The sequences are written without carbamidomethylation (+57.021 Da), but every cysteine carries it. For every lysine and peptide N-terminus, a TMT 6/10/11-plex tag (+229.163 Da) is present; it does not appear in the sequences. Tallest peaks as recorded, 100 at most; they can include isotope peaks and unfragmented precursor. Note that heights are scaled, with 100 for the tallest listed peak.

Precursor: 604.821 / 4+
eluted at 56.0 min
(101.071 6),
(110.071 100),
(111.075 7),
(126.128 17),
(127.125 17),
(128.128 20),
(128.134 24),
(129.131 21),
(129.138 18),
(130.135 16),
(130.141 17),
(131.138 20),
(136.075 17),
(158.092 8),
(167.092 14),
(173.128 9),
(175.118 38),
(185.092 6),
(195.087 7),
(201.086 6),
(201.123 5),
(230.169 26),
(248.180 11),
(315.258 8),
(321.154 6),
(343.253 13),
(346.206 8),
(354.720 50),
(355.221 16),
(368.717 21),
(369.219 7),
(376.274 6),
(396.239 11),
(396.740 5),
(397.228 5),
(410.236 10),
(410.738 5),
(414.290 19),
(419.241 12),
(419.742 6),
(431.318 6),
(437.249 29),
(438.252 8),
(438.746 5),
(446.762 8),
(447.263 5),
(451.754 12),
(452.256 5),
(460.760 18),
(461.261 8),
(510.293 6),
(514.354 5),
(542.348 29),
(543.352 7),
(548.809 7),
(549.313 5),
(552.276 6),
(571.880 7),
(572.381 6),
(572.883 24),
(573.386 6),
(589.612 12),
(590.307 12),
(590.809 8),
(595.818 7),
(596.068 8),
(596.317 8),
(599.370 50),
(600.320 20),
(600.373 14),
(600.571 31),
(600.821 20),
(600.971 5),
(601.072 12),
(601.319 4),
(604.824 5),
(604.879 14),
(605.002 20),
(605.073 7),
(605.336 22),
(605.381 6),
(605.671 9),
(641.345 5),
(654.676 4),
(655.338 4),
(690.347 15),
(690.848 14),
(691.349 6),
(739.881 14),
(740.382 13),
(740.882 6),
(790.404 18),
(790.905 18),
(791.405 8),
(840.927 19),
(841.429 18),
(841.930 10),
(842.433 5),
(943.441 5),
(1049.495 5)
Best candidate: LAQGHTTVAELTQREDVYR (confident)
Molecular formula: C101[13C]4H171N30[15N]O34 | Theoretical neutral mass: 2415.2709 Da | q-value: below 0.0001 | From protein: Plectin (Plec, Q9QXS1) | Location: 2816-2834 | Protein's organism: Mus musculus | Observed mass: 2415.255 Da
Peak annotations: Imm-Q at 101.07; Imm-H at 110.07; Imm-H 13C at 111.08; reporter ion at 126.13; reporter ion at 127.13; reporter ion at 128.13; reporter ion at 128.13; reporter ion at 129.13; reporter ion at 129.14; reporter ion at 130.14; reporter ion at 130.14; reporter ion at 131.14; Imm-Y at 136.08; y1-17 at 158.09; int. GH-28 at 167.09; int. TV-28 at 173.13; y1 at 175.12; int. GH at 195.09; int. AE at 201.09; int. TV at 201.12; tag ion at 230.17; a1 at 315.26; y2-17 at 321.15; b1 at 343.25; b5(2+) at 368.72; b5(2+) 13C at 369.22; b6-18(2+) at 410.24; b6-18(2+) 13C at 410.74; b2 at 414.29; b6(2+) at 419.24; b6(2+) 13C at 419.74; y3 at 437.25; y3 13C at 438.25; b7-18(2+) at 460.76; b7-18(2+) 13C at 461.26; b8-18(2+) at 510.29; a3 at 514.35; b3 at 542.35; b3 13C at 543.35; y4 at 552.28; y9(2+) at 590.31; y9(2+) 13C at 590.81; b4 at 599.37; p-18(4+) at 600.32; b4 13C at 600.37; p-17(4+) at 600.57; p-17(4+) 13C at 600.82; p-17(4+) 13C2 at 601.07; p-17(4+) 13C3 at 601.32; p(4+) at 604.82; p(4+) 13C at 605.07; y11(2+) at 690.35; y11(2+) 13C at 690.85; y11(2+) 13C2 at 691.35; y12(2+) at 739.88; y12(2+) 13C at 740.38; y12(2+) 13C2 at 740.88; y13(2+) at 790.40; y13(2+) 13C at 790.91; y13(2+) 13C2 at 791.41; y14(2+) at 840.93; y14(2+) 13C at 841.43; y14(2+) 13C2 at 841.93; y14(2+) 13C3 at 842.43; y8-17 at 1049.50

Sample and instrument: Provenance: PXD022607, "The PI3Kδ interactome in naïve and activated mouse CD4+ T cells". The sample comes from Mus musculus. Sample conditions: material: CD4+ T cell blasts; extract: streptavidin affinity purification; mixed: p110δ-AviTag vs control pull-down, unstimulated vs TCR-stimulated. The protease here was trypsin. Spectra were acquired by HCD fragmentation; the instrument was Q Exactive Plus.